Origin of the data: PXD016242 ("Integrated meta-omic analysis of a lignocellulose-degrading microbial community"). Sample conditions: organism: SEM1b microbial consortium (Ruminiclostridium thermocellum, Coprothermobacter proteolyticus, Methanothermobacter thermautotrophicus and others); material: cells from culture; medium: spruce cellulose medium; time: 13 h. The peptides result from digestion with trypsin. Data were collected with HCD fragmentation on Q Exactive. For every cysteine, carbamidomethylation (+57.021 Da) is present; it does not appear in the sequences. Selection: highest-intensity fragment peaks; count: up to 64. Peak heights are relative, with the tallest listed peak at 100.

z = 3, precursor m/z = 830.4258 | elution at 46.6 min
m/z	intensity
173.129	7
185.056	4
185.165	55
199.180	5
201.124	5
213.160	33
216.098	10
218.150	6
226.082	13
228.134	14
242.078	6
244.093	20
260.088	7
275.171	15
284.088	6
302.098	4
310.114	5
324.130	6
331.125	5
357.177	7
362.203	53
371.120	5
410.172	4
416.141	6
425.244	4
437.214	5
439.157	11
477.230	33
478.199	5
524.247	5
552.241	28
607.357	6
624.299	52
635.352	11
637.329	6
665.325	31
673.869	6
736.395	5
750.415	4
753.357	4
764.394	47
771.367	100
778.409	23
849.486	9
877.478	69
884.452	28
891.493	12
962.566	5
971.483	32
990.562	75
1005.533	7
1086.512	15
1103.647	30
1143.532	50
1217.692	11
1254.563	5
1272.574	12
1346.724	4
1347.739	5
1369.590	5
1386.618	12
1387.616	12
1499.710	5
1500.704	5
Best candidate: VIIN[+0.9840]GHEIILNEGDSLFFDSGAK
Estimated confidence: high, 95%
Chemical formula: C112H173N27O37 | Theoretical neutral mass: 2488.2486 Da | Matched intensity: 87% | Cleavages seen: 17 of 22 | Taxon: Acetivibrio thermocellus
Fragment assignments: 771.37 y7 | 990.56 b9 | 877.48 b8 | 185.17 a2 | 362.20 y4 | 624.30 y6 | 1143.53 y11 | 764.39 b7 | 213.16 b2 | 477.23 y5 | 971.48 y9 | 1103.65 b10 | 884.45 y8 | 244.09 int NE | 1086.51 y10 | 275.17 y3 | 228.13 int LN | 226.08 int NE-H2O | 1387.62 y13 isotope | 1386.62 y13 | 1272.57 y12 | 635.35 b6 | 439.16 int N[+0.9840]GHE | 1217.69 b11 | 216.10 int SGA | 849.49 a8 | 357.18 int LNE | 260.09 int GDS | 218.15 y2 | 673.87 b12²⁺ | 284.09 int EGD-H2O | 416.14 int NEGD | 324.13 int GHE | 242.08 int GDS-H2O | 607.36 a6 | 1254.56 y12-H2O | 736.40 a7 | 1347.74 b12 isotope | 201.12 y2-NH3 | 1500.70 y14 isotope | 310.11 int N[+0.9840]GH | 962.57 a9 | 1369.59 y13-NH3 | 1499.71 y14 | 437.21 int GHEI | 331.13 int DSGA | 410.17 int FFD | 1346.72 b12 | 753.36 y7-H2O | 302.10 int EGD